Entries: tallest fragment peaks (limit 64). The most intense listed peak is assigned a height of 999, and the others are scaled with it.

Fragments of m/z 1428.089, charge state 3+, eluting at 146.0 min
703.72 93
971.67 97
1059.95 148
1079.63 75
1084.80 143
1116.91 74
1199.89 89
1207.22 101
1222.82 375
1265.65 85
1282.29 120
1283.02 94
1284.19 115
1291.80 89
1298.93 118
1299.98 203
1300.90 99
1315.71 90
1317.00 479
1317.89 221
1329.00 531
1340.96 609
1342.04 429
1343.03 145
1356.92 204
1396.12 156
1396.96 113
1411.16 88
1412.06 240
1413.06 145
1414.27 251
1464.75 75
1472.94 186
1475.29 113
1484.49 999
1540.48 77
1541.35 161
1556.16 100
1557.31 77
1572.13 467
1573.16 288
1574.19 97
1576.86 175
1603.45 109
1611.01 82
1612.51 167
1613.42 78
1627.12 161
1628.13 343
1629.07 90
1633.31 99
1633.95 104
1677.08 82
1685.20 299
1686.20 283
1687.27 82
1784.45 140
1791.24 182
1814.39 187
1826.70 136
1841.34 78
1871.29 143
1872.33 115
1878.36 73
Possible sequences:
1) TVQEAKDFVNALPTLPDSKEVESVIC(+57.02)APAIQLDALTTAVK (confidence 0.90)
Modifications: carbamidomethylation on C26 | Chemical formula: C189H313N47O63S | Monoisotopic mass: 4281.2454 Da | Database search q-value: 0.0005 | Protein: Triosephosphate isomerase (tpiA, A6QF83) | Location: 15-54 | Organism: Staphylococcus aureus | Observed mass: 4281.245 Da
Matched peaks:
* 1340.96 = y(13)+
* 1317.00 = b(12)+
* 1572.13 = y(15)+
* 1342.04 = y(13)+ M+1
* 1628.13 = b(15)+
* 1685.20 = y(16)+
* 1573.16 = y(15)+ M+1
* 1686.20 = y(16)+ M+1
* 1412.06 = y(14)+
* 1317.89 = b(12)+ M+1
* 1299.98 = b(24)++ or b(12)-NH3+
* 1612.51 = b(30)++
* 1059.95 = y(10)+
* 1413.06 = y(14)+ M+1
* 1871.29 = y(18)+
* 1298.93 = b(12)-H2O+
* 1872.33 = y(18)+ M+1
* 1556.16 = b(29)++
* 1633.31 = y(31)++
* 703.72 = y(7)+
* 1629.07 = b(15)+ M+1
* 1611.01 = b(15)-NH3+
* 1540.48 = y(29)++

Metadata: In terms of species, the sample is from Staphylococcus aureus subsp. aureus str. Newman. Sample details: strain: Newman; material: cells; medium: chemically defined medium without methionine; treatment: methionine addition after methionine deprivation; dose: 10 mM methionine; time: 60 min after methionine addition; method: Orbitrap Elite, label-free. The digestion used trypsin. Fragmentation = CID. Low-resolution MS/MS; allow 0.5 m/z on fragment masses.